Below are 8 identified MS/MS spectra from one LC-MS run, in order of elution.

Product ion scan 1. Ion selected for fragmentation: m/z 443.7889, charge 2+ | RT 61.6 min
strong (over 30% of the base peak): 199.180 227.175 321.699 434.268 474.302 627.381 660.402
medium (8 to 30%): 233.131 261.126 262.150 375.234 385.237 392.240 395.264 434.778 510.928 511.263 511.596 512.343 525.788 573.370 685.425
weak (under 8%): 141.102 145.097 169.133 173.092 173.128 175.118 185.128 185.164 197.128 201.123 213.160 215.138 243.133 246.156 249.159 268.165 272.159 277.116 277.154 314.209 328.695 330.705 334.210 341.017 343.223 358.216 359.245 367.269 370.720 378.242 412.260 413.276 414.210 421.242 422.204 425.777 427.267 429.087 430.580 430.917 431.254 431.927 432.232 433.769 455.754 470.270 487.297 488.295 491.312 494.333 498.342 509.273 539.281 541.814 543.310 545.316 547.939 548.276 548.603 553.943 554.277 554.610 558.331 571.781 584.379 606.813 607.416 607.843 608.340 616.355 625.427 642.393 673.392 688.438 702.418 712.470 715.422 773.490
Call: LLSVVISR
Est. probability: 0.99
Peak assignments:
173.128,internal LS-CO
175.118,y1
185.164,internal VI-CO
199.180,a2
201.123,internal LS
213.160,internal VI
227.175,b2
262.150,y2
314.209,b3
321.699,y6-H2O^2
330.705,y6^2
375.234,y3
378.242,y7-H2O^2
395.264,b4-H2O
413.276,b4
434.778,prec-H2O^2
474.302,y4
494.333,b5-H2O
512.343,b5
573.370,y5
607.416,b6-H2O
625.427,b6
642.393,y6-H2O
660.402,y6
773.490,y7

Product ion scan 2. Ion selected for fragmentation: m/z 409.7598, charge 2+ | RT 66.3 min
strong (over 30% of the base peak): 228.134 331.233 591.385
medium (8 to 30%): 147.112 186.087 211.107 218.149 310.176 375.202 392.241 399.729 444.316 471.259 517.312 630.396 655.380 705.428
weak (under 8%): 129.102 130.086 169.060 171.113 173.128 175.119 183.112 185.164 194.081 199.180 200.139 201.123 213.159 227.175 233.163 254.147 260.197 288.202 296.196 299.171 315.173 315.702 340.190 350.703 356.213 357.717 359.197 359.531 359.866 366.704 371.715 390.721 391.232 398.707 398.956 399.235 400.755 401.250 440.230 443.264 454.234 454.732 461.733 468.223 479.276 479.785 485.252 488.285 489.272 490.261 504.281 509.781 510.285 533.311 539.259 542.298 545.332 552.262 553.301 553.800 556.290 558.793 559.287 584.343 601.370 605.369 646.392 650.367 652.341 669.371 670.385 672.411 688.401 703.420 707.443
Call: LNFIIAK
Est. probability: 0.99
Peak assignments:
129.102,y1-H2O
130.086,y1-NH3
147.112,y1
199.180,internal II-CO
200.139,a2
201.123,y2-NH3
211.107,b2-NH3
218.149,y2
227.175,internal II
228.134,b2
296.196,y5^2
331.233,y3
375.202,b3
400.755,prec-H2O^2
401.250,prec-NH3^2
444.316,y4
471.259,b4-NH3
488.285,b4
584.343,b5-NH3
591.385,y5
601.370,b5
655.380,b6-NH3
672.411,b6
688.401,y6-NH3
705.428,y6

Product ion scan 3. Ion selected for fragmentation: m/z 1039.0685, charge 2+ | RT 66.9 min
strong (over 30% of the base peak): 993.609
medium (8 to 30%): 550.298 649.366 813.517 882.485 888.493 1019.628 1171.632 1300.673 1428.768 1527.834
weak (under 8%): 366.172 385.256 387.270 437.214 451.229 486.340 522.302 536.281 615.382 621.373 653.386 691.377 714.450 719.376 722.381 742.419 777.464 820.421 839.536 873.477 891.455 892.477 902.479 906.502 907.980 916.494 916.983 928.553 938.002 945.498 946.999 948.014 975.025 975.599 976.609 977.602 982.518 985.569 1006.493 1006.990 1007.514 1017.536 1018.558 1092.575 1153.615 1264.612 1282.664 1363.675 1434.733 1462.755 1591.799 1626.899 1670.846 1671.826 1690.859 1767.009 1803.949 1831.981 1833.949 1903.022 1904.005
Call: IAEHVVKEEGGDVVEVLVR
Est. probability: 0.99
Peak assignments:
387.270,y3
437.214,internal AEHV
451.229,b4
486.340,y4
522.302,a5
550.298,b5
615.382,y5
621.373,a6
649.366,b6
714.450,y6
777.464,b7
813.517,y7
873.477,y16-H2O^2
882.485,y16^2
888.493,b8-H2O
902.479,b17^2
906.502,b8
928.553,y8
938.002,y17-H2O^2
946.999,y17^2
982.518,y18^2
985.569,y9
1017.536,b9-H2O
1092.575,b10
1153.615,y11-H2O
1171.632,y11
1264.612,b12
1282.664,y12-H2O
1300.673,y12
1363.675,b13
1428.768,y13
1462.755,b14
1527.834,y14
1591.799,b15
1626.899,y15
1690.859,b16
1803.949,b17
1903.022,b18

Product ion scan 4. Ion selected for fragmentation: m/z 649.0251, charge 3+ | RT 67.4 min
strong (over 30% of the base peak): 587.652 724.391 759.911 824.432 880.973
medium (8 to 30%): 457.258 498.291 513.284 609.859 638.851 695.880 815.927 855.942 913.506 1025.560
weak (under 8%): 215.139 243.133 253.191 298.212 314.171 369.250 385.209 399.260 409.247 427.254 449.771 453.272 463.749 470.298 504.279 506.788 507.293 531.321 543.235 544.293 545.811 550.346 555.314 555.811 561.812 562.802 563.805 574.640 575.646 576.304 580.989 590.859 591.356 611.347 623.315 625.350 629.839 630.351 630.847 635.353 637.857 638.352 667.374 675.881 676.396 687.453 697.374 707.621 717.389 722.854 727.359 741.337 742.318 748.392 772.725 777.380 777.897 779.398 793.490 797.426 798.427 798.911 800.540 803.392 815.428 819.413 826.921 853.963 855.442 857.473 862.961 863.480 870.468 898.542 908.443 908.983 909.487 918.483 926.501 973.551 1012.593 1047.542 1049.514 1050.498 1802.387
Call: ALIEAGGDPEKAYEILKK
Est. probability: 0.99
Peak assignments:
215.139,internal IE-CO
243.133,internal IE
298.212,b3
314.171,internal IEA
399.260,a4
409.247,b4-H2O
427.254,b4
470.298,a5
498.291,b5
555.314,b6
587.652,y16^3
609.859,y10^2
625.350,y17^3
667.374,y11^2
695.880,y12^2
722.854,b14^2
724.391,y13^2
727.359,b8
759.911,y14^2
779.398,b15^2
793.490,y6
815.428,y15-H2O^2
815.927,y15-NH3^2
824.432,y15^2
826.921,b16-H2O^2
880.973,y16^2

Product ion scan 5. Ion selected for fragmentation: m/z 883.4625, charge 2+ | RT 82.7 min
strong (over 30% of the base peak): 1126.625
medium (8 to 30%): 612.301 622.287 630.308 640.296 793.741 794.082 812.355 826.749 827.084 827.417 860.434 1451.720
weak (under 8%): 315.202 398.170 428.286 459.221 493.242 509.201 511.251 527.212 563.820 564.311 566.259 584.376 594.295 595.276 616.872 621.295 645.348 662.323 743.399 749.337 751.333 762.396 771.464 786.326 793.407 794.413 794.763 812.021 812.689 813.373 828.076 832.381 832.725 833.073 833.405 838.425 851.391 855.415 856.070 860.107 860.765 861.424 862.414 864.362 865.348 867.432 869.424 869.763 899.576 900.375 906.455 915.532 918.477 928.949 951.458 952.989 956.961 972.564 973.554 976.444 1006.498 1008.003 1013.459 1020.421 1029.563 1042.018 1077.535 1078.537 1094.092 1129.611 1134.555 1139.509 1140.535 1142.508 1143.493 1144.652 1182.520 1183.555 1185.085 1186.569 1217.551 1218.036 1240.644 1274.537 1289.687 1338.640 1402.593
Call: IESFYPGGPSFGVLPAK
Est. probability: 0.99
Peak assignments:
315.202,y3
398.170,internal SFY
428.286,y4
459.221,b4-H2O
527.212,internal ESFY
563.820,y12^2
584.376,y6
612.301,a5
622.287,b5-H2O
640.296,b5
645.348,y13^2
762.396,y15^2
851.391,b8
915.532,y9
1029.563,y11
1126.625,y12
1289.687,y13
1338.640,b13
1451.720,b14

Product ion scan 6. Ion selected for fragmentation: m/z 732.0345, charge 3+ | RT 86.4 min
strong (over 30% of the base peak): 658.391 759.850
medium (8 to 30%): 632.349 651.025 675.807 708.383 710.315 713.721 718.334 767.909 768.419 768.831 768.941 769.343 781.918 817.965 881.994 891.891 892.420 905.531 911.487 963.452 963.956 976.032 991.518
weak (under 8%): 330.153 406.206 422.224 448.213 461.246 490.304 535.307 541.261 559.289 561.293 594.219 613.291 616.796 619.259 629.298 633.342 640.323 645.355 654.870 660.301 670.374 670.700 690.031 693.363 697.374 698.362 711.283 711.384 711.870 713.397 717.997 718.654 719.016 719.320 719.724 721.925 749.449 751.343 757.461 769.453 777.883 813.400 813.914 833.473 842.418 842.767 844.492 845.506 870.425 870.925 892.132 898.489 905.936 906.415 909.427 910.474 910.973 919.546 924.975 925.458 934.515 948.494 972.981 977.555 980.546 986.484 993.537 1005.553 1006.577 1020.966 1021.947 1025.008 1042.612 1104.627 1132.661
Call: DAMEFKPDATMISVPAPFVK
Est. probability: 0.90
Peak assignments:
490.304,y4
594.219,b5
619.259,b11^2
629.298,internal PDATMI
658.391,y6
675.807,b12^2
710.315,b13-H2O^2
719.320,b13^2
757.461,y7
759.850,b14-H2O^2
844.492,y8
892.420,b17-H2O^2

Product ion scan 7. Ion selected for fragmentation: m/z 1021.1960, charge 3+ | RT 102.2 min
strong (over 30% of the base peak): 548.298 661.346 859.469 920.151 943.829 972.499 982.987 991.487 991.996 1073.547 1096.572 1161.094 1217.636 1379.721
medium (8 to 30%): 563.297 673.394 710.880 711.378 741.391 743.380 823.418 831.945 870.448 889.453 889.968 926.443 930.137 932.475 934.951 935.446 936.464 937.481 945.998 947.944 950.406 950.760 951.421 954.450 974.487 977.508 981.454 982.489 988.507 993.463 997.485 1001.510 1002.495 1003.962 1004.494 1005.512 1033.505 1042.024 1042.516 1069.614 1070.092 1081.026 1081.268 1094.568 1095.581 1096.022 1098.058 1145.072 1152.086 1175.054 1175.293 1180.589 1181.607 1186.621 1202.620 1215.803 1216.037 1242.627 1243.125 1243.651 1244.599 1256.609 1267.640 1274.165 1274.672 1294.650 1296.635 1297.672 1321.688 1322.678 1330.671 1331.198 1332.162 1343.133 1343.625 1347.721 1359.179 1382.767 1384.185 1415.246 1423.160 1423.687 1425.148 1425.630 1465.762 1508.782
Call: MTAPNLLEMGIIDEIVPEPPGGAQKDVAR
Est. probability: 0.99
Peak assignments:
548.298,y11^2
661.346,y13^2
710.880,y14^2
711.378,y14^2 13C
741.391,b7
823.418,y16-NH3^2
831.945,y16^2
870.448,b8
889.453,y17^2
920.151,y26^3
937.481,y18-NH3^2
943.829,y27^3
945.998,y18^2
977.508,y28^3
1095.581,y11
1096.572,y21^2
1152.086,y22-H2O^2
1161.094,y22^2
1217.636,y23^2
1267.640,b12-NH3
1274.165,y24^2
1274.672,y24^2 13C
1321.688,y13
1322.678,y25-NH3^2
1331.198,y25^2
1359.179,b26^2
1379.721,y26^2
1415.246,y27^2
1465.762,y28^2

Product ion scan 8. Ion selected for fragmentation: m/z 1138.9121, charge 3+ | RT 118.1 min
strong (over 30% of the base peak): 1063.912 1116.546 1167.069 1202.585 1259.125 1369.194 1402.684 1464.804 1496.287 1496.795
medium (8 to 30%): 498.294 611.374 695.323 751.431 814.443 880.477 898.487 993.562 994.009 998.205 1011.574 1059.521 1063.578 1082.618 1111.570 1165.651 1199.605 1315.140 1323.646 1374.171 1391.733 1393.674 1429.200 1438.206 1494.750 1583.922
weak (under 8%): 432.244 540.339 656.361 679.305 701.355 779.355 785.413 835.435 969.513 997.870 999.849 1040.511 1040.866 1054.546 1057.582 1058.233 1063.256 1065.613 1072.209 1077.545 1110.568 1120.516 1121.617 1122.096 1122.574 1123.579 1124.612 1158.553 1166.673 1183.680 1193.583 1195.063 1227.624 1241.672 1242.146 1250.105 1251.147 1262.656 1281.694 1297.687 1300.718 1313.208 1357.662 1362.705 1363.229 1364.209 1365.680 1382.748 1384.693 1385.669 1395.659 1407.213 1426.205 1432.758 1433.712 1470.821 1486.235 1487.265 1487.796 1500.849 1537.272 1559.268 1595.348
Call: IALELAGTELATNMGM[+15.9949]LGALAGLTHAVTMDGLDK
Est. probability: 0.85
Could also be: IALELAGTELATNM[+15.9949]GMLGALAGLTHAVTMDGLDK - 0.10
The peaks do not settle the modification site.
Peak assignments, taking the likeliest candidate:
432.244,y4
540.339,b5
611.374,b6
751.431,b8-H2O
779.355,y7
835.435,y17^2
880.477,b9-H2O
898.487,b9
993.562,b10-H2O
994.009,y20^2
1011.574,b10
1059.521,y21^2
1077.545,y32^3
1082.618,b11
1116.546,y22^2
1158.553,y23-NH3^2
1165.651,b12-H2O
1167.069,y23^2
1193.583,y24-H2O^2
1202.585,y24^2
1250.105,y25-H2O^2
1259.125,y25^2
1297.687,b13
1315.140,y26-NH3^2
1323.646,y26^2
1357.662,y13
1374.171,y27^2
1393.674,y28-H2O^2
1402.684,y28^2
1426.205,b29-NH3^2
1429.200,y29-H2O^2
1438.206,y29^2
1486.235,y30-NH3^2
1494.750,y30^2
1559.268,y31^2

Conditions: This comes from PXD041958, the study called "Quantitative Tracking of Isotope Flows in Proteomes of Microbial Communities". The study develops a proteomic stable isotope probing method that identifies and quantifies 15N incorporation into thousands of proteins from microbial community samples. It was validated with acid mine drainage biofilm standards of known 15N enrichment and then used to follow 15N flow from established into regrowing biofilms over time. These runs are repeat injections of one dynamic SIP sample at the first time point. Sample conditions: organism: acid mine drainage microbial community; material: biofilm; time: time point 0; setting: laboratory bioreactor, 40 °C, aerobic. Proteolysis: trypsin. Which instrument and fragmentation? LTQ Orbitrap Velos and CID.